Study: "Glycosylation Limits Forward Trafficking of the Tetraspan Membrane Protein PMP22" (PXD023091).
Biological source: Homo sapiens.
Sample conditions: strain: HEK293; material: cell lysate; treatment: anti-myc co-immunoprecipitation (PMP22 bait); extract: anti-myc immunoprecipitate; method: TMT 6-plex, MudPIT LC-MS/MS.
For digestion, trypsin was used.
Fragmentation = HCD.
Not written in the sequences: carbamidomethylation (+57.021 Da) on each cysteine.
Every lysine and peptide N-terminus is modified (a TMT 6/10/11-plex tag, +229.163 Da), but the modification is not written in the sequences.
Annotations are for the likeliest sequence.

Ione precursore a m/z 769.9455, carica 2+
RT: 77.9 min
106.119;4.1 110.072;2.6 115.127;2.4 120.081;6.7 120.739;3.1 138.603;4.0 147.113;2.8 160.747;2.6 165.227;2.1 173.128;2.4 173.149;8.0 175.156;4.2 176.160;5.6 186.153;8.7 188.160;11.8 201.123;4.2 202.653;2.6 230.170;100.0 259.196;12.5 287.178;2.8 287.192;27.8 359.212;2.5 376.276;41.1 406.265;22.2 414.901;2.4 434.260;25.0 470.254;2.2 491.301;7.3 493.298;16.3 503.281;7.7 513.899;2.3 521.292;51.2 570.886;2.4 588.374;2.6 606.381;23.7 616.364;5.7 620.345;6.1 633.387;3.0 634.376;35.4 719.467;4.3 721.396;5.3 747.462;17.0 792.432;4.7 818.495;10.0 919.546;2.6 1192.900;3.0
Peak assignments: 376.276 y(1) +K; 491.301 y(2) +D; 620.345 y(3) +E; 721.396 y(4) +T; 792.432 y(5) +A; 287.192 b(1) +G; 434.260 b(2) +F; 521.292 b(3) +S; 634.376 b(4) +L; 747.462 b(5) +L; 818.495 b(6) +A; 919.546 b(7) +T; 503.281 b(3)-H2O; 616.364 b(4)-H2O; 259.196 a(1); 406.265 a(2); 493.298 a(3); 606.381 a(4); 719.467 a(5); 173.128 int(SL-CO); 201.123 int(SL); 120.081 immonium F; 230.170 whole tag
Matches:
1) GFSLLATEDK	99%
Calculated monoisotopic mass: 1537.8758 Da
Precursor mass error: +0.5 ppm
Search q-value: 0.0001
Organism: Homo sapiens
Measured neutral mass: 1537.876 Da